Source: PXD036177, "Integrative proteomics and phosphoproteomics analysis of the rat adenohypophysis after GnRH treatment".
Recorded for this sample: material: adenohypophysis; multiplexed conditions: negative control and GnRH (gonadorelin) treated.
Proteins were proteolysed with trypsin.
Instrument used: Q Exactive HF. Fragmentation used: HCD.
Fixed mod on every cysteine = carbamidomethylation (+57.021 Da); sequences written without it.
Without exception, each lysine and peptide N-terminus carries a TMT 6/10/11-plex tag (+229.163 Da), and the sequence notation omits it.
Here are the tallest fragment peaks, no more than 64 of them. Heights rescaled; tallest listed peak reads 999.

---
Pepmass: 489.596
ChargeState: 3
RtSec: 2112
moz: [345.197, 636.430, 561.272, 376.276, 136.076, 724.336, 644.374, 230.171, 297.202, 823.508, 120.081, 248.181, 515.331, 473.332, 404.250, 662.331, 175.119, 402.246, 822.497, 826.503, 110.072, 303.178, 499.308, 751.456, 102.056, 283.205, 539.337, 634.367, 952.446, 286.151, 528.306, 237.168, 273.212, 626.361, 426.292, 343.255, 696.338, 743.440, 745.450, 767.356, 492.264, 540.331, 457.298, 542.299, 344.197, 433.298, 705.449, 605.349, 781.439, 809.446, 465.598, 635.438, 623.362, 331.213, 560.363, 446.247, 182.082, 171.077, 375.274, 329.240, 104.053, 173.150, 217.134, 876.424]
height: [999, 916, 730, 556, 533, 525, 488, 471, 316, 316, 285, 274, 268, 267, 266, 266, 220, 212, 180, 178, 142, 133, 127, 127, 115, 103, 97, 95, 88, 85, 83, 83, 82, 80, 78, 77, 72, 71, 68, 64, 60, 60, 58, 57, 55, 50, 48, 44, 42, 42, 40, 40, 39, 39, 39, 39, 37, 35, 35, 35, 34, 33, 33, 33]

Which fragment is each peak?
ion	m/z
y1	175.119
y2	303.178
y3	402.246
y4	515.331
y5	644.374
y6	743.440
b2	446.247
b3	561.272
b4	724.336
b6	952.446
y2-NH3	286.151
y5-H2O	626.361
a4	696.338
imm(E)	102.056
imm(Y)	136.076
tag ion	230.171

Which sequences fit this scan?
SEDYVELVQR
Match probability: 99%
Close rivals: nothing close